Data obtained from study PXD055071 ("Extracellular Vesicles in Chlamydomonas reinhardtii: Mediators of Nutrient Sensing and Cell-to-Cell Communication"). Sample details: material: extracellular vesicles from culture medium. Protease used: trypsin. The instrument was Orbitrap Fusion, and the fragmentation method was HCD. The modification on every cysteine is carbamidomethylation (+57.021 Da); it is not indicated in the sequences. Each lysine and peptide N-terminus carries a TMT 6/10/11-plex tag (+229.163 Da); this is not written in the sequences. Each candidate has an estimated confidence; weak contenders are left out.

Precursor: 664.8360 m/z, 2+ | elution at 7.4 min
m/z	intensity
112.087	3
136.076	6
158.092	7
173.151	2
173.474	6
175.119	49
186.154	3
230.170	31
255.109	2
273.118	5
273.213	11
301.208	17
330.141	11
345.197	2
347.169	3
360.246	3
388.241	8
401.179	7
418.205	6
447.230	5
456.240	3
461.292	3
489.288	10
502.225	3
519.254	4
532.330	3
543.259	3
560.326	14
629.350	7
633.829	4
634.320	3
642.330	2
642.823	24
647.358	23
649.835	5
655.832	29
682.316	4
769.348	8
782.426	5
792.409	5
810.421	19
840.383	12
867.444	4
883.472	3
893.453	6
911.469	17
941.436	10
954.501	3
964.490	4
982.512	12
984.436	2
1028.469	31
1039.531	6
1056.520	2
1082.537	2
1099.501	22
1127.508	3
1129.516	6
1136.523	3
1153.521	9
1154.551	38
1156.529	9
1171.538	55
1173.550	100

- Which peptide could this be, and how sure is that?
  1. ASTASYTAGDR: 99%

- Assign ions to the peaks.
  {"175.119": "y1", "347.169": "y3", "418.205": "y4", "519.254": "y5", "682.316": "y6", "769.348": "y7", "840.383": "y8", "941.436": "y9", "1028.469": "y10", "301.208": "b1", "388.241": "b2", "489.288": "b3", "560.326": "b4", "647.358": "b5", "810.421": "b6", "911.469": "b7", "982.512": "b8", "1039.531": "b9", "1154.551": "b10", "158.092": "y1-NH3", "273.118": "y2-NH3", "330.141": "y3-NH3", "401.179": "y4-NH3", "502.225": "y5-NH3", "629.350": "b5-H2O", "792.409": "b6-H2O", "893.453": "b7-H2O", "964.490": "b8-H2O", "273.213": "a1", "360.246": "a2", "461.292": "a3", "532.330": "a4", "782.426": "a6", "883.472": "a7", "655.832": "p-H2O++", "112.087": "immonium R-NH3", "136.076": "immonium Y", "230.170": "whole tag"}